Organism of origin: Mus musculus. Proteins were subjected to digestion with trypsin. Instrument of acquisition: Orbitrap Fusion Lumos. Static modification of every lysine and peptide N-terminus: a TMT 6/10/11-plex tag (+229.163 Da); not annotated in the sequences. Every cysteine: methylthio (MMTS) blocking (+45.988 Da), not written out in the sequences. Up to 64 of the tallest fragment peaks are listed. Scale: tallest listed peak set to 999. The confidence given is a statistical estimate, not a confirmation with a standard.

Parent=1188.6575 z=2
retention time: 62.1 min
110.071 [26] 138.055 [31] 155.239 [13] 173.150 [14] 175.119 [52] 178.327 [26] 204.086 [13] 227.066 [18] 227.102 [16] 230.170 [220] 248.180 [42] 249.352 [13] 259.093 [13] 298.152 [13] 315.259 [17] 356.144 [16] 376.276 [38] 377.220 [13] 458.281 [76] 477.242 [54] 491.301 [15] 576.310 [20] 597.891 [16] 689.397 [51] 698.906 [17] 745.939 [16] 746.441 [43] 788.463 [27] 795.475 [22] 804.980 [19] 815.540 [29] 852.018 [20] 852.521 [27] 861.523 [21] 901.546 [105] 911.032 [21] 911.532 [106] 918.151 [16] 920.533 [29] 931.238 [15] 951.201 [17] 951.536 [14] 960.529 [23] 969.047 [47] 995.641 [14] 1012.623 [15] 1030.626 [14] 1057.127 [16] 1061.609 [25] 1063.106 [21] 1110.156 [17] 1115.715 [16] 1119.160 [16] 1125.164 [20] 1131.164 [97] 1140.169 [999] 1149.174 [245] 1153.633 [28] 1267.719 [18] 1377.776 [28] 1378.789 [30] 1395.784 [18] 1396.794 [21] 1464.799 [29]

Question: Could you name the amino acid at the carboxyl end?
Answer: Arginine, R.

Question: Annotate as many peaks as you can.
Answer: y1+ +R = 175.12, y5+ = 477.24, y6+ +V = 576.31, y7+ +L = 689.40, y8+ +V = 788.46, y9+ +I = 901.55, y11+ +HD = 1153.63, b2+ +LD = 458.28, b3+ +K = 815.54, y15-H3PO4++ = 911.03, b5-H3PO4+ = 1012.62, b9-H3PO4++ = 745.94, b10-H3PO4++ = 795.48, b11-H3PO4++ = 852.02, a1+ = 315.26, imm H = 110.07, tag ion = 230.17, b11-H3PO4++ M+1 = 852.52

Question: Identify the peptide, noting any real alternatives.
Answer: LDKS[+79.9663]QIHDIVLVGGSTR
Confidence: almost certain

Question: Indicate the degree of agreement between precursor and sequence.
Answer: Error +1.0 ppm vs. calculated m/z 1188.6563.

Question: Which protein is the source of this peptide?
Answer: Heat shock cognate 71 kDa protein (Hspa8, P63017), residues 326 to 342.

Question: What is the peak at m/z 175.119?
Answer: The peak at m/z 175.119 is the ion y1+, which here means the last residue (R), charge 1+.

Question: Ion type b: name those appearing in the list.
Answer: b2 and b3.